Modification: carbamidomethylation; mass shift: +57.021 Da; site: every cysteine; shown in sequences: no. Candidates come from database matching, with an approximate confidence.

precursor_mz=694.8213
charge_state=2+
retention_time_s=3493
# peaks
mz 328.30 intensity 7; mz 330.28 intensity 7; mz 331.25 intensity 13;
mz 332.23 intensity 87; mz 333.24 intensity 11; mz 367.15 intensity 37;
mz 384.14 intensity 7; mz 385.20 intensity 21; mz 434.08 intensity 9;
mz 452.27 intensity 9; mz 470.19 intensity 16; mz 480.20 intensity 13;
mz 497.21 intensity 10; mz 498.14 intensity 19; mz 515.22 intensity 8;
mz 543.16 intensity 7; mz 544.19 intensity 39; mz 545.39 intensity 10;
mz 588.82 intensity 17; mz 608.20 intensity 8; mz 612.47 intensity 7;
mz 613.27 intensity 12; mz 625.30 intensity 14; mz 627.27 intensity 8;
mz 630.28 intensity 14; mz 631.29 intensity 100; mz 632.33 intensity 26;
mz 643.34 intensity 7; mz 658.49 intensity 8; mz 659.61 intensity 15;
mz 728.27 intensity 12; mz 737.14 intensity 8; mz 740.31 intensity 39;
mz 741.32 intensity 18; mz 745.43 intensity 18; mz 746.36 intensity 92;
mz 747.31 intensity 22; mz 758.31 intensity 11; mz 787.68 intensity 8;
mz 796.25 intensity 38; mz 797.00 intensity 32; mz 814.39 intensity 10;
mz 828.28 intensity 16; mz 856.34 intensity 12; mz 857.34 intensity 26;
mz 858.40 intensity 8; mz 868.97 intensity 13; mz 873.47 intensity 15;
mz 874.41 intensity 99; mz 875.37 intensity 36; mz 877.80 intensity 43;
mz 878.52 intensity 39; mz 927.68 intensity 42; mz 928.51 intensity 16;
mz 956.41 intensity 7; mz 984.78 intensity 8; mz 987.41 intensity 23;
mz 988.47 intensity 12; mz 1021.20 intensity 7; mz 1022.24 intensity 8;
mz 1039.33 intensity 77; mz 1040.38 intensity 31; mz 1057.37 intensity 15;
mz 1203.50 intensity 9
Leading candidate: QGSEIQDSPDFR(+10)
Chance of being right: 99%
Close rivals: n/a
Modified residues: a heavy SILAC label on R12 | Chemical formula: C51[13C]6H87N13[15N]4O23 | Intensity explained: 54% | Backbone bonds with an ion: 7 of 11 | Species: Homo sapiens | Observed mass: 1387.628 Da | Order taken from the database: Q1-G2, S3-E4, P9-D10, F11-R12
Labelled peaks: 332.23 is y2, 384.14 is b4-H2O, 385.20 is b4-NH3, 497.21 is b5-H2O, 498.14 is b5-NH3, 515.22 is b5, 544.19 is y4, 545.39 is y4 13C, 613.27 is y5-H2O, 625.30 is b6-H2O, 631.29 is y5, 632.33 is y5 13C, 643.34 is b6, 740.31 is b7-H2O, 746.36 is y6, 747.31 is y6 13C, 758.31 is b7, 828.28 is b8-NH3, 856.34 is y7-H2O, 857.34 is y7-NH3, 858.40 is y7-NH3 13C, 874.41 is y7, 875.37 is y7 13C, 987.41 is y8, 988.47 is y8 13C, 1057.37 is b10, 1203.50 is y10

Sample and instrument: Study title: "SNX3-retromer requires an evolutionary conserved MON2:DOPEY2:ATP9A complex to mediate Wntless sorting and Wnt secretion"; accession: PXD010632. Species of origin: Homo sapiens. SILAC-labelled (light/medium/heavy) RPE-1 cells lysed in NP40 buffer; GFP nanotrap immunoisolation; pooled beads eluted in LDS buffer; SDS-PAGE separation; LC-MS/MS on LTQ Orbitrap Velos. Conditions of this sample: strain: RPE-1; material: cell lysate; extract: GFP nanotrap immunoprecipitation; silac channels: GFP (light), GFP-SNX3 (medium), GFP-SNX12 (heavy). Proteins were digested with trypsin. The peptide ions were fragmented by CID; the mass spectrometer was LTQ Orbitrap Velos. Low-resolution MS/MS; allow 0.5 m/z on fragment masses.